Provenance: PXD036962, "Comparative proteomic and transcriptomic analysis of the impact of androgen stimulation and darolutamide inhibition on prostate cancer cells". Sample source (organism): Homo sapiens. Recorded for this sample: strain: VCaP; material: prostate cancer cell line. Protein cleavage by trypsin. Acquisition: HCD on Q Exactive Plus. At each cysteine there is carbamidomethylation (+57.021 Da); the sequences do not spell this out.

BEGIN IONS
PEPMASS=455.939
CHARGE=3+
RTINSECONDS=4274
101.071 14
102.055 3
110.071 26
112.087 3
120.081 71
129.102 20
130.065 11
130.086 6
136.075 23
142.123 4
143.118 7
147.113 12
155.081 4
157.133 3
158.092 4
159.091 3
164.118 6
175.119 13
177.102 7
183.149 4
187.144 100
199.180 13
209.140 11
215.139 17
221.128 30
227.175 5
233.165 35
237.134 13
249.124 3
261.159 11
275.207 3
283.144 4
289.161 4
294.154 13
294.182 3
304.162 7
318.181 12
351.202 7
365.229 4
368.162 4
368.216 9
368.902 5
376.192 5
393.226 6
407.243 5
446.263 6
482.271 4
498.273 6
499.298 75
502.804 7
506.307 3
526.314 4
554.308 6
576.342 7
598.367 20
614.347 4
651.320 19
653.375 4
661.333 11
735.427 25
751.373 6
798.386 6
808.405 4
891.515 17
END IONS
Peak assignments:
imm. H: 110.071
imm. R-NH3: 112.087
imm. F: 120.081
y1-NH3+: 158.092
y1+: 175.119
a2+: 187.144
int. VH-CO: 209.140
b2+: 215.139
int. LF-CO: 233.165
int. VH: 237.134
int. LF: 261.159
y3+: 289.161
int. GVH: 294.154
int. FIG: 318.181
y7++: 368.216
int. GVHV: 393.226
int. IGVH: 407.243
y9++: 446.263
y5-NH3+: 482.271
y5+: 499.298
y10++: 502.804
y11++: 576.342
y6+: 598.367
y7+: 735.427
y9+: 891.515
Call: TLFIGVHVPLGGR, probability 99%
Theoretical neutral mass: 1364.7929 Da | Share of listed intensity explained: 63% | Backbone bonds with an ion: 8 of 12 | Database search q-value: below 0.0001 | Protein: Sodium-driven chloride bicarbonate exchanger (SLC4A10, Q6U841) | Protein positions: 47-59 | Taxon: Homo sapiens | Stretches of unproven order: T1-L2, G5-V6, P9-L10